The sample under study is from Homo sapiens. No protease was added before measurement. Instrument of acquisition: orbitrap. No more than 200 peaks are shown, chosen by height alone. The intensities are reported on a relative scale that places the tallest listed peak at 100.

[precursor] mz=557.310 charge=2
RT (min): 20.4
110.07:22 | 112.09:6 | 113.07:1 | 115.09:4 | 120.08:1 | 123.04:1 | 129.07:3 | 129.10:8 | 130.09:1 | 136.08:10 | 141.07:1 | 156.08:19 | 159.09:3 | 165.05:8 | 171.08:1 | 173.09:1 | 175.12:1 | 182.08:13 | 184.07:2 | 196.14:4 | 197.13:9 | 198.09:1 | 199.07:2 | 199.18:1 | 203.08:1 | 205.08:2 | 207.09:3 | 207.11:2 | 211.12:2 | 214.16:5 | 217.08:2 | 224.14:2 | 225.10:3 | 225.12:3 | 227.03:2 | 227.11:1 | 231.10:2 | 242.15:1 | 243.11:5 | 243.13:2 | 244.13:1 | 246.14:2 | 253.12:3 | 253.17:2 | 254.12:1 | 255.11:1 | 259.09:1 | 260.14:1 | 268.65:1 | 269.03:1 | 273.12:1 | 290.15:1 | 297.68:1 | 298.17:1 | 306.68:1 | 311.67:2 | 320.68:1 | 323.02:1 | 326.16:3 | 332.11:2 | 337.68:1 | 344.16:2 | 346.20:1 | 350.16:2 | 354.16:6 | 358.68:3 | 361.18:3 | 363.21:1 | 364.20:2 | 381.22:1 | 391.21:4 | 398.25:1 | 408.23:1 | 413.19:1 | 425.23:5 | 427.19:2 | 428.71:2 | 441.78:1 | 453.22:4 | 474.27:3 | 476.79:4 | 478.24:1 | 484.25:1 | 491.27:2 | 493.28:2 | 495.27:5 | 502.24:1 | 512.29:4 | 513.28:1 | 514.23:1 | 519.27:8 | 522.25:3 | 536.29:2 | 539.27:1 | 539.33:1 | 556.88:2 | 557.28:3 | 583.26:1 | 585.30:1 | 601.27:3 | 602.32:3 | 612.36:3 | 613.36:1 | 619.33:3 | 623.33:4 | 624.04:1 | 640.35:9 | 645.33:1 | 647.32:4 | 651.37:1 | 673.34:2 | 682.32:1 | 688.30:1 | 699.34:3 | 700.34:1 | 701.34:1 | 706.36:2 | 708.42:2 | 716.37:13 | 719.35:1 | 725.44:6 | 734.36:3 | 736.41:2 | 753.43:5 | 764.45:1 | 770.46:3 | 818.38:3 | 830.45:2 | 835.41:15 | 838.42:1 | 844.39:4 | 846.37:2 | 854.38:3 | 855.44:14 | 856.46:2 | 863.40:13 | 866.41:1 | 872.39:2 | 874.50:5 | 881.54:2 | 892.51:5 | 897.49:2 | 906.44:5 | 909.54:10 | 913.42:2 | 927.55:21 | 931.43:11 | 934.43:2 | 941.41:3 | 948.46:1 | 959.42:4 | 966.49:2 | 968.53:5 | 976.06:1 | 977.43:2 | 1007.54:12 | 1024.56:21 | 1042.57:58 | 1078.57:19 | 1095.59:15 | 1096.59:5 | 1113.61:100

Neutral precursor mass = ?
First m/z − 1.00728, then × 2: 1112.605 Da.

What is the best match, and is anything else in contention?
{"QLRNQIRDA": 0.99}

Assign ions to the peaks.
112.09 immonium R-NH3; 205.08 y2; 214.16 a2; 224.14 b2-H2O; 225.12 b2-NH3; 242.15 b2; 311.67 b5-H2O++; 320.68 b5++; 344.16 y3-NH3; 361.18 y3; 381.22 b3-NH3; 398.25 b3; 474.27 y4; 493.28 y8++; 495.27 b4-NH3; 512.29 b4; 585.30 y5-NH3; 602.32 y5; 612.36 a5; 613.36 a5 isotope; 623.33 b5-NH3; 640.35 b5; 699.34 y6-NH3; 700.34 y6-NH3 isotope; 716.37 y6; 725.44 a6; 736.41 b6-NH3; 753.43 b6; 855.44 y7-NH3; 881.54 a7; 892.51 b7-NH3; 909.54 b7; 968.53 y8-NH3; 1007.54 b8-NH3; 1024.56 b8; 1113.61 parent
Probably mixed in: RAYQQSEAY [z=2] - 182.08 y1; 253.12 y2; 391.21 b3; 519.27 b4; 647.32 b5; 734.36 b6; 863.40 b7; 934.43 b8